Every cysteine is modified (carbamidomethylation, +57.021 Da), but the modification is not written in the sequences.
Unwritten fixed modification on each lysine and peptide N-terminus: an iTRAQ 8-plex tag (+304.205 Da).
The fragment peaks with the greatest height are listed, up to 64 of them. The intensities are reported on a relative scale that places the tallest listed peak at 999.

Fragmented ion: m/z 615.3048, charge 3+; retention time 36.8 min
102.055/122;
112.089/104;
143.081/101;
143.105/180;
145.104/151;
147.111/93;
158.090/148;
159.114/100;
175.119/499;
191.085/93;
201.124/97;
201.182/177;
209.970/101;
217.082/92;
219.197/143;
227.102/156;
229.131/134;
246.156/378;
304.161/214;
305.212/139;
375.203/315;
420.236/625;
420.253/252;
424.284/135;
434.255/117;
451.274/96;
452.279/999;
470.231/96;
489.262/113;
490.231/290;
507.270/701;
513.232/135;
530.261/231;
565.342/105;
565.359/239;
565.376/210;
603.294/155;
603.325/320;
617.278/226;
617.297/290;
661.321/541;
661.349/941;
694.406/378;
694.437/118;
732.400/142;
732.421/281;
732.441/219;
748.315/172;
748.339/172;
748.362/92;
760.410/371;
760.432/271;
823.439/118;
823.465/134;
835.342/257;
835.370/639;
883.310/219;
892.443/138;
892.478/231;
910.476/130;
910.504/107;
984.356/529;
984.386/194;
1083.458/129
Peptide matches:
1) FLEESVSMSPEER - 0.99
Precursor mass error: -2.7 ppm; Backbone bonds with an ion: 11 of 12; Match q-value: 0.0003; Protein: Ubiquitin carboxyl-terminal hydrolase (UCHL3, A0ABI7VZW3)
Marked peaks:
  102.055 immonium E
  158.090 y1-17
  175.119 y1
  304.161 y2
  305.212 intact tag
  424.284 a1
  452.279 b1
  513.232 y4-17
  530.261 y4
  565.359 b2
  617.297 y5
  694.406 b3
  748.339 y6
  823.439 b4
  835.370 y7
  892.478 b5-18
  910.476 b5

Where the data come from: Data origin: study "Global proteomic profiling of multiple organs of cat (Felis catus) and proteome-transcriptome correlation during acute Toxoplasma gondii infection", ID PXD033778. Organism(s): Felis catus. Experimental condition: time: 7 days post-infection. The digesting enzyme was trypsin. Analysis was carried out on TripleTOF 5600.